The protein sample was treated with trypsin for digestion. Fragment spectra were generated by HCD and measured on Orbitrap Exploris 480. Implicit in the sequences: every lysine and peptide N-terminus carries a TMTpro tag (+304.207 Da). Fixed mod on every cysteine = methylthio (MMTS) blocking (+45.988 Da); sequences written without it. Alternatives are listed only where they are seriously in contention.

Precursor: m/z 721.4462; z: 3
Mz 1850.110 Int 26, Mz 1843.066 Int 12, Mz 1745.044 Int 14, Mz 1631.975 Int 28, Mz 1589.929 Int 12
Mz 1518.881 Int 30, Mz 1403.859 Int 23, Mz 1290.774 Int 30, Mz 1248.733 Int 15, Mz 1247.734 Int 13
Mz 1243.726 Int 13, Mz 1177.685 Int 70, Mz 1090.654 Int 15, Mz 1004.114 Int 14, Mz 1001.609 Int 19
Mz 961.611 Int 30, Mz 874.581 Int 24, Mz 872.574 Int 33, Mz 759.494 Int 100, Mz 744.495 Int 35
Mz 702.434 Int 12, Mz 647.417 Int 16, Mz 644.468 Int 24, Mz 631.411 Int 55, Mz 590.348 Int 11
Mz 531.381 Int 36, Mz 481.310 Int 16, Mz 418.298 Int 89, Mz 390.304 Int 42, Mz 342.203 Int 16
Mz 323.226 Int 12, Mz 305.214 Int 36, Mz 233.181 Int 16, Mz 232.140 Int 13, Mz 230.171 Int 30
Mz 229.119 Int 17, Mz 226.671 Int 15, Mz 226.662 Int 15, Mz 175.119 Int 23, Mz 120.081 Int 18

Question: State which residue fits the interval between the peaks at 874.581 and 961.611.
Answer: The distance between the peaks is 87.030, which fits the residue mass of serine (S), 87.032.

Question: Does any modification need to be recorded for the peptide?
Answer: No, none to report.

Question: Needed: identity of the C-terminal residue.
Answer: Arginine, written R.

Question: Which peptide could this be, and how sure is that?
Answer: IILDLISESPIKGR (99%)

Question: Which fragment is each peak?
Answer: y1 = 175.119, internal LD = 229.119, y2 = 232.140, whole tag = 305.214, internal ILD = 342.203, a1 = 390.304, b1 = 418.298, y6 2+ = 481.310, b2 = 531.381, b3 = 644.468, y3-NH3 = 647.417, y10 2+ = 702.434, b4 = 759.494, b5 = 872.574, y5 = 874.581, y6 = 961.611, y7 = 1090.654, y8 = 1177.685, y9 = 1290.774, y10 = 1403.859, y11 = 1518.881, y12 = 1631.975, y13 = 1745.044